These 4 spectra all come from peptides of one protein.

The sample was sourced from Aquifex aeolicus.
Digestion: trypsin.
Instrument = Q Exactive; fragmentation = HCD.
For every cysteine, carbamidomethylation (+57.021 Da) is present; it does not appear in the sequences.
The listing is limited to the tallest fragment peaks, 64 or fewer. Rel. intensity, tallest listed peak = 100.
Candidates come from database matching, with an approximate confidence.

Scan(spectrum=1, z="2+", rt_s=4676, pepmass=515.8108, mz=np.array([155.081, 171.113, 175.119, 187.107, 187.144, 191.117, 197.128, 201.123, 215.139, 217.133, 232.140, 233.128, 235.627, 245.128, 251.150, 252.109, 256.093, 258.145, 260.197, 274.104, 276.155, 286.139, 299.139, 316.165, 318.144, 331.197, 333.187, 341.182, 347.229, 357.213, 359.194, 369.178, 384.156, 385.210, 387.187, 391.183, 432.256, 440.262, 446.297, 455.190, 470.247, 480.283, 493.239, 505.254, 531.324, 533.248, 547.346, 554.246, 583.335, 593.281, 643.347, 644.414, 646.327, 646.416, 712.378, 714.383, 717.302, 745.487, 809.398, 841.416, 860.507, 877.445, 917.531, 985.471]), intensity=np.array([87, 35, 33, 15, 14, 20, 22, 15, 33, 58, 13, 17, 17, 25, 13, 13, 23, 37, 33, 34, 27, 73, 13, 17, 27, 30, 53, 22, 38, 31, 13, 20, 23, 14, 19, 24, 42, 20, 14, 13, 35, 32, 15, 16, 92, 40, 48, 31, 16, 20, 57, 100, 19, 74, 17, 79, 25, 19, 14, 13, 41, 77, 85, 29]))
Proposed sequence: LGDVVTVTVK
Chance of being right: 0.99
Fragment annotation: 171.113 b2, 258.145 a3, 286.139 b3, 347.229 y3, 357.213 a4, 385.210 b4, 446.297 y4, 547.346 y5, 646.416 y6, 745.487 y7, 860.507 y8, 917.531 y9

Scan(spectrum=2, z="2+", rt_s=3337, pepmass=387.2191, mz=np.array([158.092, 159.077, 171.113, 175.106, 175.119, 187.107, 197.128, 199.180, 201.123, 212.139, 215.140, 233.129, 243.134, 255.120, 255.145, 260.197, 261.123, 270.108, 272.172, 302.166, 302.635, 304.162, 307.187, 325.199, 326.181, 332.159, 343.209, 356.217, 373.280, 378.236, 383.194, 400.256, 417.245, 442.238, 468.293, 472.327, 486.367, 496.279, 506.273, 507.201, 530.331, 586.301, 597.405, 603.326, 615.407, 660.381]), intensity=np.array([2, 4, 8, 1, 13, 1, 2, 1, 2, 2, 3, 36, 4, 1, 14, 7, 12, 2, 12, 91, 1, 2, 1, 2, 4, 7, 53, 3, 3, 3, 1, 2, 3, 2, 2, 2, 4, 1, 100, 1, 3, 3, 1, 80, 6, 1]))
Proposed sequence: GIPYAPR
Chance of being right: 0.99
Fragment annotation: 158.092 y1-NH3, 171.113 b2, 175.119 y1, 233.129 int PY-CO, 255.145 y2-NH3, 261.123 int PY, 272.172 y2, 302.166 y5(2+), 325.199 y3-H2O, 326.181 y3-NH3, 332.159 int PYA, 343.209 y3, 506.273 y4, 586.301 y5-NH3, 603.326 y5

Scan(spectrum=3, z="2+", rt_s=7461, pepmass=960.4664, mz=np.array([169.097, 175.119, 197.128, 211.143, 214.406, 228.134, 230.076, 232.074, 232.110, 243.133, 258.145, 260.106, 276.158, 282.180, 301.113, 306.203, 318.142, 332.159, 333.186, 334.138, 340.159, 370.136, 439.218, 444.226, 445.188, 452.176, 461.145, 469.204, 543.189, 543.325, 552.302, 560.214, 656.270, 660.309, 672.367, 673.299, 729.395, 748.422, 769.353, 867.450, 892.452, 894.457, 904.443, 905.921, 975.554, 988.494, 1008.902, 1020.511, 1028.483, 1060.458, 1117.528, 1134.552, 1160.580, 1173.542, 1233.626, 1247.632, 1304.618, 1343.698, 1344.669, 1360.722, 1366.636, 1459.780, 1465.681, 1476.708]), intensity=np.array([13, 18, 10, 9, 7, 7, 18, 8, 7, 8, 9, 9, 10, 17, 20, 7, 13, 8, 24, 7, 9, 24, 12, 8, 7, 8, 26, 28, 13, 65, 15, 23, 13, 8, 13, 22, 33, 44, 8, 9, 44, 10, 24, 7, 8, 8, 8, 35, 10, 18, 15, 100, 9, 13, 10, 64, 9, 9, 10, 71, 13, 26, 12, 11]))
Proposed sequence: DNACVLLNQYGEPLGTR
Chance of being right: 0.99
Fragment annotation: 175.119 y1, 211.143 int PL, 228.134 int LN, 230.076 b2, 232.074 int AC, 232.110 int CV-CO, 260.106 int CV, 301.113 b3, 333.186 y3, 444.226 int ACVL, 445.188 int NACV, 461.145 b4, 543.189 b5-NH3, 543.325 y5, 560.214 b5, 656.270 b6-NH3, 672.367 y6, 673.299 b6, 729.395 y7, 769.353 b7-NH3, 892.452 y8, 1020.511 y9, 1028.483 b9, 1117.528 y10-NH3, 1134.552 y10, 1173.542 b10-H2O, 1247.632 y11, 1343.698 y12-NH3, 1360.722 y12, 1459.780 y13

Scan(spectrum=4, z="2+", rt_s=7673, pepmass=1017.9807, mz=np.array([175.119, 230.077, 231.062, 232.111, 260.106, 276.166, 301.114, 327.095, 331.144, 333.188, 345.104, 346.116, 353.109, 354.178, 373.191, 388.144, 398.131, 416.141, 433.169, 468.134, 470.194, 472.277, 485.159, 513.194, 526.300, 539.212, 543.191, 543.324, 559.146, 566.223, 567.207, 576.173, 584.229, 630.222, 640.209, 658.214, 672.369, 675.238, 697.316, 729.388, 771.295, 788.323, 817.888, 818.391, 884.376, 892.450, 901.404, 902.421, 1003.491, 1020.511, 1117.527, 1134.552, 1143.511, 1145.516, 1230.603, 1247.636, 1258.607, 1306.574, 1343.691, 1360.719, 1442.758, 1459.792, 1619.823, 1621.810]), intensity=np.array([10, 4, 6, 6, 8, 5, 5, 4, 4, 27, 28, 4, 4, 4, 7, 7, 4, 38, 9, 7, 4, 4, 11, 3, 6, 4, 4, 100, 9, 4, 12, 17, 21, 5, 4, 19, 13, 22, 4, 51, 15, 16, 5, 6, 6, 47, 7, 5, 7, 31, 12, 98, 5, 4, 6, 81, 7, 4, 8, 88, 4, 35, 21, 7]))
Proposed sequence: DDNACVLLNQYGEPLGTR
Chance of being right: 0.99
Fragment annotation: 175.119 y1, 230.077 int DN, 231.062 b2, 232.111 int CV-CO, 260.106 int CV, 276.166 y2, 301.114 int DNA, 327.095 b3-H2O, 331.144 int ACV, 333.188 y3, 345.104 b3, 346.116 int NAC, 373.191 int CVL, 388.144 a4, 398.131 b4-H2O, 416.141 b4, 526.300 y5-NH3, 543.324 y5, 559.146 b5-NH3, 576.173 b5, 658.214 b6-NH3, 672.369 y6, 675.238 b6, 729.388 y7, 771.295 b7-NH3, 788.323 b7, 884.376 b8-NH3, 892.450 y8, 901.404 b8, 1003.491 y9-NH3, 1020.511 y9, 1117.527 y10-NH3, 1134.552 y10, 1143.511 b10, 1230.603 y11-NH3, 1247.636 y11, 1306.574 b11, 1343.691 y12-NH3, 1360.719 y12, 1442.758 y13-NH3, 1459.792 y13, 1619.823 y14

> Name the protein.
Large ribosomal subunit protein uL14 (rplN, O67570).

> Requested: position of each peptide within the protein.
GIPYAPR (23-29), LGDVVTVTVK (34-43), DDNACVLLNQYGEPLGTR (79-96), DNACVLLNQYGEPLGTR (80-96).

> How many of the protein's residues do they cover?
35 of the 121 residues, or 29%.